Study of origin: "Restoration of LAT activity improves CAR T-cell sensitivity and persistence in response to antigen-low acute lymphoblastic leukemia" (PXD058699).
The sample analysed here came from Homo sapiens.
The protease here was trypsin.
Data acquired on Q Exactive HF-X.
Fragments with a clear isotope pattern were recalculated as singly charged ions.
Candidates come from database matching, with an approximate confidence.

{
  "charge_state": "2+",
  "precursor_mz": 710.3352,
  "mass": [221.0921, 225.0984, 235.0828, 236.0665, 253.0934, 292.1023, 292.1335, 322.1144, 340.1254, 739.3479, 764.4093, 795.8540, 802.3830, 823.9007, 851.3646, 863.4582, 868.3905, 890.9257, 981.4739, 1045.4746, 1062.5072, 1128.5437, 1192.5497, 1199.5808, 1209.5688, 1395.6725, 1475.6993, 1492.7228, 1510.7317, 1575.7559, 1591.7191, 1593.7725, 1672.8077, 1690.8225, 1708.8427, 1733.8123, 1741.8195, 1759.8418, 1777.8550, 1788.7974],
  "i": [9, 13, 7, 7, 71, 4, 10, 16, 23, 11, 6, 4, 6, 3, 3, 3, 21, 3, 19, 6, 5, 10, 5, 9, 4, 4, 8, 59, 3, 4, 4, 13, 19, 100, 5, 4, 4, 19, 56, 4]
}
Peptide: GYAFIEYEHER[+6.0201], 0.99
Formula: C59[13C]6H88N16O20
Precursor mass error: -0.3 ppm
Bonds covered: 5 of 10
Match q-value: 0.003
From protein: U1 small nuclear ribonucleoprotein 70 kDa (SNRNP70, P08621)
Location: 145-155
Species: Homo sapiens
Order taken from the database: G1-Y2, Y7-R11
Assignments: b2 at 221.0921, b3 at 292.1335, y5 at 739.3479, y6-NH3 at 851.3646, y6 at 868.3905, y7 at 981.4739, y8 at 1128.5437, y9 at 1199.5808